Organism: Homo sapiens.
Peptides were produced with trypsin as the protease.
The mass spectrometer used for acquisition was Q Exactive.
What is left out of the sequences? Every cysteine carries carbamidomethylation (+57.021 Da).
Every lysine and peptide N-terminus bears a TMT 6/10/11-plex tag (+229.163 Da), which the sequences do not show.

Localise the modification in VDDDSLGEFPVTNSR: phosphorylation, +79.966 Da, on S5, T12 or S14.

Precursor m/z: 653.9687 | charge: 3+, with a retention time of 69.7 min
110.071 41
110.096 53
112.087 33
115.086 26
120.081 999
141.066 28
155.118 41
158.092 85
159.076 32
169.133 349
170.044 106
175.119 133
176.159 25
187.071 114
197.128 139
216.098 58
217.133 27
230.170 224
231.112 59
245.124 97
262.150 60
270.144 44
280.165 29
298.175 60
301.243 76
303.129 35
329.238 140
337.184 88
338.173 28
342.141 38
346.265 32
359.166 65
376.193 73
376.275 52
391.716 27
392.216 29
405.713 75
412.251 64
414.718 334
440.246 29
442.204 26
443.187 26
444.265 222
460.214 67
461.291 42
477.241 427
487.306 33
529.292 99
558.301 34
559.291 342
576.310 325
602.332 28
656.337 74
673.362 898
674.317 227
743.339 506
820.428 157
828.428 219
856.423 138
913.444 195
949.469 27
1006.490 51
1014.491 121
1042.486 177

VDDDS[+79.9663]LGEFPVTNSR, modified at S5. There is a fit between y4 at 477.241, y5 at 576.310 and y6 at 673.362 and S5, and none between y4 at 477.241, y5 at 576.310 and y6 at 673.362 and T12. Take y4 at 477.241, y5 at 576.310 and y6 at 673.362: this evidence fits S5 and not S14.

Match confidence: very high, 99%
Fragment annotation: 112.087 = imm. R-NH3, 120.081 = imm. F, 158.092 = y1-NH3, 159.076 = int GE-CO, 169.133 = int PV-CO, 175.119 = y1, 187.071 = int GE, 197.128 = int PV, 216.098 = int TN, 230.170 = tag ion, 245.124 = y2-NH3, 262.150 = y2, 280.165 = int PVT-H2O, 298.175 = int PVT, 301.243 = a1, 303.129 = int TNS, 329.238 = b1, 337.184 = y6++, 359.166 = y3-NH3, 376.193 = y3, 444.265 = b2, 460.214 = y4-NH3, 477.241 = y4, 558.301 = y5-H2O, 559.291 = b3, 576.310 = y5, 656.337 = y6-NH3, 673.362 = y6, 674.317 = b4, 743.339 = b5-H3PO4, 820.428 = y7, 856.423 = b6-H3PO4, 913.444 = b7-H3PO4, 949.469 = y8, 1006.490 = y9, 1042.486 = b8-H3PO4